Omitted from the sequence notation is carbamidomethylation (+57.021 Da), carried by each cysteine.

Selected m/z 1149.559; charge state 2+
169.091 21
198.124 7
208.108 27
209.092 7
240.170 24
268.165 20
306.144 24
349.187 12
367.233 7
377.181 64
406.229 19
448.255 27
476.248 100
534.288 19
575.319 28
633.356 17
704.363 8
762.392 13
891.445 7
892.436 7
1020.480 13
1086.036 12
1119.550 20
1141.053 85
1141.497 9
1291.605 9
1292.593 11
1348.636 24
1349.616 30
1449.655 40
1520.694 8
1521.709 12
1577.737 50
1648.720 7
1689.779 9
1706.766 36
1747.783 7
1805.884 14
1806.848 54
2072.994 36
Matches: {"QPPAVVEGATGGDVEEEVQSTAK": "99%"}
Mods: none
Elemental formula: C96H156N26O39
Monoisotopic mass: 2297.1023 Da
Intensity explained: 77%
Backbone bonds with an ion: 14 of 22
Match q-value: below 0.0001
Taxon: Sordaria macrospora
Observed mass: 2297.103 Da
Ions assigned:
198.12 → a2
208.11 → b2-H2O
209.09 → b2-NH3
268.17 → int. PAV
306.14 → b3-NH3
367.23 → int. PAVV
377.18 → b4-NH3
406.23 → y4
476.25 → b5-NH3
534.29 → y5
575.32 → b6-NH3
633.36 → y6
704.36 → b7-NH3
762.39 → y7
891.45 → y8
1020.48 → y9
1119.55 → y10
1141.05 → prec-NH3 2+
1291.61 → y12
1348.64 → y13
1449.66 → y14
1520.69 → y15
1521.71 → y15 iso1
1577.74 → y16
1648.72 → b17-NH3
1689.78 → y17-NH3
1706.77 → y17
1747.78 → b18-NH3
2072.99 → y21

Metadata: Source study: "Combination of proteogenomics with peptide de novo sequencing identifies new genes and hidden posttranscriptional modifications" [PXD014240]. The sample was obtained from Sordaria macrospora. Conditions of this sample: strain: R19027 (wild type); genotype: wild type; genome: PRJNA391581; material: mycelium; time: 7 days; medium: BMM liquid medium; method: trypsin digestion, pH 8. The protein sample was treated with trypsin for digestion.